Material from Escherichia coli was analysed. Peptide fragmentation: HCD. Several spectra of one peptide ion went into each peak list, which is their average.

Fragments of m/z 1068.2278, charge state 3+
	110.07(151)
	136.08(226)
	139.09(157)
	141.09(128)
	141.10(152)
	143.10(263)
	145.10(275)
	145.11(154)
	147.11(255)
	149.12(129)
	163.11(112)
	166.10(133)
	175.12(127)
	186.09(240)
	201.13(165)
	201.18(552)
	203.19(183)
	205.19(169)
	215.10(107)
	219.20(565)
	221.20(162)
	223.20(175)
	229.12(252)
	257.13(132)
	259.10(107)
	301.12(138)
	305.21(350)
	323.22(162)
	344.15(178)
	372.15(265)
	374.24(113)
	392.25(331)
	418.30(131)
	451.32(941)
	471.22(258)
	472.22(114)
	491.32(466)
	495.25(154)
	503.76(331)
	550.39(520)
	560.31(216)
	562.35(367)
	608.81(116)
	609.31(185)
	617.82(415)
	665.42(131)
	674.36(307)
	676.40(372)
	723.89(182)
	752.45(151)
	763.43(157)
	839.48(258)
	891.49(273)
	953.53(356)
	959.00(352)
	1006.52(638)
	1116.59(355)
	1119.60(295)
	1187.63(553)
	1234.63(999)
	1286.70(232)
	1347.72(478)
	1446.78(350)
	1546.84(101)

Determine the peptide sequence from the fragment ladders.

For precursor m/z 1068.2278 and charge 3+: neutral mass 3201.662 Da.

y series (read from the C-terminus; start 19.018, water plus a proton):
y1 451.32: +432.30 = K(+304.21)
y2 550.39: +99.07 = V
y3 665.42: +115.03 = D
y4 752.45: +87.03 = S
y5 839.48: +87.03 = S
y6 953.53: +114.05 = N
y7 1116.59: +163.06 = Y
y8 1187.63: +71.04 = A
y9 1286.70: +99.07 = V
Last y ion to MH+: 1915.97 = residues left unassigned

b ions in order from the N-terminus, measured from a proton (1.007):
b1 392.25: +391.24 = S with the terminal +304.21
b2 491.32: +99.07 = V
b3 562.35: +71.03 = A
b4 676.40: +114.05 = N
b5 763.43: +87.03 = S
b6 891.49: +128.06 = Q
b7 1006.52: +115.03 = D
b8 1119.60: +113.08 = L/I
b9 1234.63: +115.03 = D
b10 1347.72: +113.09 = L/I
b11 1446.78: +99.06 = V

b 1446.78 plus y 1286.70 differs from the neutral mass plus two protons by 470.20 = residues left unassigned

What the steps support is [iTRAQ8plex]-SVANSQDLDLV[gap 470.20]VAYNSSDVK[iTRAQ8plex]; they leave the rest open. L is written for L/I.

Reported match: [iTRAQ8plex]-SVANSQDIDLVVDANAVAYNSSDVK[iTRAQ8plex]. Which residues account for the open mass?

470.20: VDANA, 470.213 by calculation
The peptide's calculated mass is 3201.661 Da.

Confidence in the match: 0.99
Fragment assignments:
136.08,Y immonium
186.09,int AN
201.13,int DI-28
215.10,int VD
229.12,int DI
257.13,int ANA
301.12,int DAN
305.21,intact tag
344.15,int DID
372.15,int DANA
392.25,b1
451.32,y1
491.32,b2
550.39,y2
562.35,b3
665.42,y3
676.40,b4
752.45,y4
763.43,b5
839.48,y5
891.49,b6
953.53,y6
1006.52,b7
1116.59,y7
1119.60,b8
1187.63,y8
1234.63,b9
1286.70,y9
1347.72,b10
1446.78,b11